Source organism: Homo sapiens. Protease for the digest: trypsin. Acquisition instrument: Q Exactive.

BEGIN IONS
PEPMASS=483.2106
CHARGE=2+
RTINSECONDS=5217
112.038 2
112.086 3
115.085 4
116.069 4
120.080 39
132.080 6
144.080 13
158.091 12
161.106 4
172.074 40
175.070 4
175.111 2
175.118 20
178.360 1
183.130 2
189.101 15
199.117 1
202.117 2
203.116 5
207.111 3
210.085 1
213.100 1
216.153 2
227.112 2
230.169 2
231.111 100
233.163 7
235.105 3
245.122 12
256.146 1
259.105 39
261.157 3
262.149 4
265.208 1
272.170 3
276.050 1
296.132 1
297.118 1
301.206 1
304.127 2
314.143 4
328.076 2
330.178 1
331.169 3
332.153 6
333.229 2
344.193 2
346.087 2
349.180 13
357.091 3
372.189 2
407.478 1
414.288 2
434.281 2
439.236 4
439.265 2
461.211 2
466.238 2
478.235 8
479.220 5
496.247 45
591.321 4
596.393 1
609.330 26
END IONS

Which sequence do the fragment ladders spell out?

Taking the precursor at m/z 483.2106 with its charge of 2+, we get a neutral mass of 964.407 Da.

Series: y; read from: C-terminus; start: water plus a proton (19.018):
y1 175.118: +156.100 = R
y2 262.149: +87.031 = S
y3 349.180: +87.031 = S
y4 496.247: +147.067 = F
y5 609.330: +113.083 = L/I
What is left from the last y ion to MH+: 356.08 = a gap, not read here

Sequence with mass gaps: [356.08]LFSSR. L is written for L/I.

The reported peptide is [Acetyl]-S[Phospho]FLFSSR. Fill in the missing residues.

[Acetyl]-S[Phospho]F accounts for the 356.08 gap (calc. 356.077).
Peptide mass: 964.406 Da (calculated).

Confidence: 99%
Labelled peaks: y1 175.118; y2 262.149; y3 349.180; y4 496.247; y5 609.330; y1-NH3 158.091; y2-NH3 245.122; y3-H2O 331.169; y3-NH3 332.153; y4-H2O 478.235; y4-NH3 479.220; y5-H2O 591.321; b2-H3PO4 259.105; b3-H3PO4 372.189; int(SS) 175.070; int(FS-CO) 207.111; int(FL-CO) 233.163; int(FS) 235.105; int(FL) 261.157; imm R-NH3 112.086; imm F 120.080